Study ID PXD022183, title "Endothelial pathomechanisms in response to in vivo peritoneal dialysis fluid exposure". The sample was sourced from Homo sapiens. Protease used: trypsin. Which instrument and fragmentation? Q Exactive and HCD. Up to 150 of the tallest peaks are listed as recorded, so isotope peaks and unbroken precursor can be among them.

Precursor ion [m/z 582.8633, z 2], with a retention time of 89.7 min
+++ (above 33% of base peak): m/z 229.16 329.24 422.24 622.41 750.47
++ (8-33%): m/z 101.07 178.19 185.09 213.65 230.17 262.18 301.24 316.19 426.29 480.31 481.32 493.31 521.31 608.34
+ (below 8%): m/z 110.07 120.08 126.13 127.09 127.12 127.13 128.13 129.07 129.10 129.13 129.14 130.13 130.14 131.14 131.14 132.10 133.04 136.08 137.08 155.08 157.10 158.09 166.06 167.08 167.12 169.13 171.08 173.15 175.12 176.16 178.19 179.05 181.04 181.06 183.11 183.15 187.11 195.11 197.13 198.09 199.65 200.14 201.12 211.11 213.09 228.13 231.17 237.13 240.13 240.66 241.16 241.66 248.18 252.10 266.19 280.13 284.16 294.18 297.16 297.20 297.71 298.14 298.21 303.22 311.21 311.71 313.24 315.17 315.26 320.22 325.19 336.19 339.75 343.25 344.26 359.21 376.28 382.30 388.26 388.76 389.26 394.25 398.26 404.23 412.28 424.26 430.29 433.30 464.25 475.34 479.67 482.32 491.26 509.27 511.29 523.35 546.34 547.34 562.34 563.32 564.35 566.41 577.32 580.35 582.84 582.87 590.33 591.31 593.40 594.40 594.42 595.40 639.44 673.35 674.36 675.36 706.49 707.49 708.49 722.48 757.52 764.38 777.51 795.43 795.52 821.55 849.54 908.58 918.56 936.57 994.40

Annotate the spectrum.
y(1) +L at 132.10; y(2) +P at 229.16; y(3) +S at 316.19; b(1) +[+229.1629]-V at 329.24; b(2) +P at 426.29; b(3) +P at 523.35; b(4) +V at 622.41; b(5) +Q at 750.47; b(6) +V at 849.54; b(7) +S at 936.57; b(7)-H2O at 918.56; a(1) at 301.24; a(4) at 594.42; a(5) at 722.48; a(6) at 821.55; a(7) at 908.58; internal SP-CO at 157.10; internal SP-H2O at 167.08; internal PP-CO at 167.12; internal PV-CO at 169.13; internal SP at 185.09; internal VS at 187.11; internal PP at 195.11; internal PV at 197.13; internal VQ-CO at 200.14; internal VQ at 228.13; internal VSP at 284.16; internal PPV at 294.18; internal QVS-H2O at 297.16; internal QVS at 315.17; internal PVQ at 325.19; internal PPVQ at 422.24; internal PVQV at 424.26; internal PVQVS at 511.29; internal PPVQV at 521.31; internal PPVQVS at 608.34; immonium Q at 101.07; intact tag at 230.17; reporter at 126.13; reporter at 127.12; reporter at 127.13; reporter at 128.13; reporter at 129.13; reporter at 129.14; reporter at 130.13; reporter at 130.14; reporter at 131.14; reporter at 131.14; intact tag+i at 231.17

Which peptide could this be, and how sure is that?
[+229.1629]-VPPVQVSPL - 99%